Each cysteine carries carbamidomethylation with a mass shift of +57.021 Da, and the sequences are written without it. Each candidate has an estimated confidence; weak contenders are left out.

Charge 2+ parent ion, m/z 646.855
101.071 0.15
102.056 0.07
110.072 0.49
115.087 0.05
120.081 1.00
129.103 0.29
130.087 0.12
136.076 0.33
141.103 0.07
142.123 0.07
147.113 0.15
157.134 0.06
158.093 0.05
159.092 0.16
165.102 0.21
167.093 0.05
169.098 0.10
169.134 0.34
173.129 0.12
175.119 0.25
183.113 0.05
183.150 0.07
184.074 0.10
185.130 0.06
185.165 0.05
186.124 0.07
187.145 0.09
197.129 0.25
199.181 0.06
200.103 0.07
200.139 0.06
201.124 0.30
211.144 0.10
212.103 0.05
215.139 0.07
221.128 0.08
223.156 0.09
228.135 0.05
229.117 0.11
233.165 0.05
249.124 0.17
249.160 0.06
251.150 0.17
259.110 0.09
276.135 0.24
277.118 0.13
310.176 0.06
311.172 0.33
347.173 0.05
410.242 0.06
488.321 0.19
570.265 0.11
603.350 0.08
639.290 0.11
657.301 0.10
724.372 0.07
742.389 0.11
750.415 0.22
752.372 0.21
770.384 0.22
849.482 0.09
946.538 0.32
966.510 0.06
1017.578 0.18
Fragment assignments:
y1 175.119
y4 488.321
y5 603.350
y6 750.415
y7 849.482
y8 946.538
y9 1017.578
b2 276.135
b3 347.173
y1-NH3 158.093
b2-NH3 259.110
imm. Q 101.071
imm. F 120.081
Sequences that fit:
* FQAPVFDTVIR (prob. 0.99)
PTMs: none | Formula: C61H93N15O16 | Share of listed intensity explained: 31% | From protein: Alcohol dehydrogenase 1 (adh-1, Q9P6C8) | Residues: 282-292 | Protein's organism: Neurospora crassa | Observed mass: 1291.695 Da

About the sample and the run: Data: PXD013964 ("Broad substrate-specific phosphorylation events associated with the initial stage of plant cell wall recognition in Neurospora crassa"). The sample was taken from Neurospora crassa. Proteins were proteolysed with trypsin. For these measurements the instrument was Q Exactive.